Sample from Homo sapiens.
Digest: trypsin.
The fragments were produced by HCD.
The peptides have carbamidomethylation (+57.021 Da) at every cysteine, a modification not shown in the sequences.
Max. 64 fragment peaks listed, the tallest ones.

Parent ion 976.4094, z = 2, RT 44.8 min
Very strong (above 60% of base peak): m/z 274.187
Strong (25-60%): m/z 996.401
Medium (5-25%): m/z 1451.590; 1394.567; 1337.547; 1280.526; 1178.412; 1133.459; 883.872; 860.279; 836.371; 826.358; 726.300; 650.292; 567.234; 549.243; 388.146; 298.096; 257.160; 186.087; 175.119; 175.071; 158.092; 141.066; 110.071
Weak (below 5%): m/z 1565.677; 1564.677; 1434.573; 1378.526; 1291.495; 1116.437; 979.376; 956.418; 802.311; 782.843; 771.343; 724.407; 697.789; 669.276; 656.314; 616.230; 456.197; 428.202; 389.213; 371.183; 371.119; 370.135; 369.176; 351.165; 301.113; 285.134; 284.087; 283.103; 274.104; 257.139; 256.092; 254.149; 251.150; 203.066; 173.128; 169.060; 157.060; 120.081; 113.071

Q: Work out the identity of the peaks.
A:
175.119: y1 +R
274.187: y2 +V
389.213: y3 +D
549.243: y4 +C
650.292: y5 +T
836.371: y6 +W
996.401: y7 +C
1133.459: y8 +H
567.234: y8++
1280.526: y9 +F
1337.547: y10 +G
669.276: y10++
1394.567: y11 +G
697.789: y11++
1451.590: y12 +G
726.300: y12++
1564.677: y13 +L
782.843: y13++
826.358: y14++ +S
883.872: y15++ +N(+0.98)
186.087: b2 +NA
301.113: b3 +N(+0.98)
388.146: b4 +S
956.418: b10
257.160: y2-NH3
979.376: y7-NH3
1434.573: y12-NH3
169.060: b2-NH3
283.103: b3-H2O
284.087: b3-NH3
370.135: b4-H2O
371.119: b4-NH3
158.092: a2
175.071: int N(+0.98)S-CO
203.066: int N(+0.98)S
256.092: int AN(+0.98)S-H2O
257.139: int FH-CO
274.104: int AN(+0.98)S
285.134: int FH
298.096: int HC
110.071: imm(H)
120.081: imm(F)
1565.677: y13 isotope

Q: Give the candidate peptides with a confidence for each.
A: NAN(+0.98)SLGGGFHCWTCDVR (prob. 0.99)

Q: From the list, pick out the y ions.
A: y1, y2, y3, y4, y5, y6, y7, y8, y9, y10, y11, y12, y13, y14 and y15.

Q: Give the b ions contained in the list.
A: b2, b3, b4 and b10.

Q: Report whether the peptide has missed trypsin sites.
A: Missed sites: 0.

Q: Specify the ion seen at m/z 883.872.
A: Peak at m/z 883.872, assigned y15++: the last 15 residues (NSLGGGFHCWTCDVR), charge 2+.